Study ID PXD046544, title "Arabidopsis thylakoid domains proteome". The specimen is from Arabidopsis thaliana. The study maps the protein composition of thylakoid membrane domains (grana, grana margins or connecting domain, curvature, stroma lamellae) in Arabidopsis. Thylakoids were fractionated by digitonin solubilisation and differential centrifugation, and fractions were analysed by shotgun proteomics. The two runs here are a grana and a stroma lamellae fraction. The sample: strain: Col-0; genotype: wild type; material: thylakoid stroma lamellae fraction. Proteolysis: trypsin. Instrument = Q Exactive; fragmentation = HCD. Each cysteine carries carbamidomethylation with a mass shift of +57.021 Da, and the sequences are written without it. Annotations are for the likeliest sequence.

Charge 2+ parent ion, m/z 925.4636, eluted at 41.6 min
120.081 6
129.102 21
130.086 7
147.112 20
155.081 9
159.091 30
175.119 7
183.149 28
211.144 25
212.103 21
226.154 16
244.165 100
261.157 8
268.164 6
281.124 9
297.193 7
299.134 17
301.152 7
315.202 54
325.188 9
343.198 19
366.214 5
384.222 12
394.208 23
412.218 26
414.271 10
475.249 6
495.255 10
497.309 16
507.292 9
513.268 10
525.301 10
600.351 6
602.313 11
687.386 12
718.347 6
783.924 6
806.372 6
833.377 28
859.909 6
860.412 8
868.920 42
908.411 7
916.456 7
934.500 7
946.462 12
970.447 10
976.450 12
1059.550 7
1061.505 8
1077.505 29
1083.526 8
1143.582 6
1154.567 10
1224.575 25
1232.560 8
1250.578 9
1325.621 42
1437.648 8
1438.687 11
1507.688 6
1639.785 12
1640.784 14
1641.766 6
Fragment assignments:
m/z 147.112: y(1) +K
m/z 244.165: y(2) +P
m/z 315.202: y(3) +A
m/z 414.271: y(4) +V
m/z 600.351: y(5) +W
m/z 687.386: y(6) +S
m/z 976.450: y(8) +CE
m/z 1077.505: y(9) +T
m/z 1224.575: y(10) +F
m/z 1325.621: y(11) +T
m/z 1438.687: y(12) +I
m/z 1639.785: y(15) +GGS
m/z 868.920: y(16)^2 +P
m/z 211.144: b(2) +LP
m/z 268.164: b(3) +G
m/z 325.188: b(4) +G
m/z 412.218: b(5) +S
m/z 525.301: b(6) +I
m/z 1250.578: b(12)
m/z 129.102: y(1)-H2O
m/z 130.086: y(1)-NH3
m/z 226.154: y(2)-H2O
m/z 297.193: y(3)-H2O
m/z 859.909: y(16)-H2O^2
m/z 860.412: y(16)-NH3^2
m/z 394.208: b(5)-H2O
m/z 507.292: b(6)-H2O
m/z 1232.560: b(12)-H2O
m/z 183.149: a(2)
m/z 384.222: a(5)
m/z 497.309: a(6)
m/z 916.456: precursor-H2O^2
m/z 155.081: int PG
m/z 212.103: int PGG
m/z 299.134: int PGGS
m/z 513.268: int PGGSIT
m/z 120.081: immonium F
m/z 159.091: immonium W
m/z 1640.784: y(15) M+1
Assignment: LPGGSITFTCESWVAPK
Reliability: 50%
Other candidates: LPGGSLTFTCESWVAPK (50%)
These differ only by I and L, which have the same mass.
Precursor neutral mass: 1848.913 Da